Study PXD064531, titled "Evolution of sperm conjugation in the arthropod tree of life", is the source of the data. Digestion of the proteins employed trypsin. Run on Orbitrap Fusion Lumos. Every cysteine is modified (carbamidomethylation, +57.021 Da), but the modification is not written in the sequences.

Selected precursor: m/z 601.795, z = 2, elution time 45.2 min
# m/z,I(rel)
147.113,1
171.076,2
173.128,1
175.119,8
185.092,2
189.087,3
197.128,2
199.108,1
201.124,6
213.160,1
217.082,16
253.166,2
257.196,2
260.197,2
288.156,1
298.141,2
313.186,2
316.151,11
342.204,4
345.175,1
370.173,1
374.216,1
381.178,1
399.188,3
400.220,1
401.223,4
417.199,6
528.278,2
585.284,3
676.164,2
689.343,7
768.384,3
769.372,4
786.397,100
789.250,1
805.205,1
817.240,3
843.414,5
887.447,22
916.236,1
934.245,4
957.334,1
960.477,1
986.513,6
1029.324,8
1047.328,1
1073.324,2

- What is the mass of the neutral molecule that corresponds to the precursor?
  It comes to 1201.575 Da, via (m/z − 1.00728) × 2.

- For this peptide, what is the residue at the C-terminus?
  R = arginine.

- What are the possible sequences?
  TDVTPSPMAQR
ID confidence: 0.99

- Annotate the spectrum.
  y7 786.40, y8 887.45, b2 217.08, b3 316.15, y1 175.12, y6 689.34, int(VT) 201.12, y9 986.51, b4 417.20, y7-NH3 769.37, a2 189.09, b4-H2O 399.19, y5-NH3 585.28, y7-H2O 768.38, int(PS) 185.09, b3-H2O 298.14, a3 288.16, int(VT-CO) 173.13, y3 374.22, y6++ 345.18, int(TP) 199.11

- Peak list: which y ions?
  y1, y3, y6, y7, y8 and y9.